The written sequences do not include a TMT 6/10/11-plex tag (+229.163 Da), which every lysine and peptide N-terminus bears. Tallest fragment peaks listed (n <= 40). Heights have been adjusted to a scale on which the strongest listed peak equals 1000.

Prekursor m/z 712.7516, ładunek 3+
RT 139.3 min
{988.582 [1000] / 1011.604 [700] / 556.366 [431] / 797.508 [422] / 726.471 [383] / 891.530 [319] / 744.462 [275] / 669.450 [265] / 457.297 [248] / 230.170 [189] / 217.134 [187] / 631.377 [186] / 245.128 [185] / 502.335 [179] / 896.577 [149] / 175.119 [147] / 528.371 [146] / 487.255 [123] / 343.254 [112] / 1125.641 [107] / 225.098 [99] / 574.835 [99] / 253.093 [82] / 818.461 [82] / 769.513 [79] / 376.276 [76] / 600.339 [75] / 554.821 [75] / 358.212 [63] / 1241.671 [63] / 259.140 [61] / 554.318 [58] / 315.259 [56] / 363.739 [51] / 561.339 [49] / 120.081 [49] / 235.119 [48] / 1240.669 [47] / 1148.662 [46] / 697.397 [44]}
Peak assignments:
y1: 175.12
y4: 502.34
y5: 631.38
y6: 744.46
y7: 891.53
y8: 988.58
y9: 1125.64
y10: 1240.67
b1: 343.25
b2: 457.30
b3: 556.37
b4: 669.45
b5: 726.47
b6: 797.51
b7: 896.58
b8: 1011.60
b9: 1148.66
b9 2+: 574.84
y2-NH3: 259.14
y9-H2O 2+: 554.32
a1: 315.26
a3: 528.37
a6: 769.51
internal PF-CO: 217.13
internal DH-CO: 225.10
internal HP: 235.12
internal PF: 245.13
internal DH: 253.09
internal PFI: 358.21
internal PFIE: 487.26
internal PFIEL: 600.34
imm(F): 120.08
tag ion: 230.17
y9-H2O 2+ isotope: 554.82
y10 isotope: 1241.67
Suggested sequence: LNVLGAVDHPFIELLTR
Match probability: 99%
Alternative assignments: none close
Formula: C96[13C]4H163N24[15N]O26
Calculated mass: 2135.2306 Da
Mass error: +1.1 ppm
Matched intensity: 96%
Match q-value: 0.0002
Protein: RH22417p (Dmel\CG11158, Q9I7S2)
Residues: 223-239
Protein's organism: Drosophila melanogaster

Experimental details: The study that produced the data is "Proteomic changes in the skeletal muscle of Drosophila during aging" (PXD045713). Sample from Drosophila melanogaster. The sample: run type: fraction series; strain: w1118; material: thorax (skeletal muscle), male; mixed conditions: age 1 week and 8 weeks; fraction: 15. The sample was digested using trypsin. The mass spectrometer used was Orbitrap Fusion, with HCD as the fragmentation method.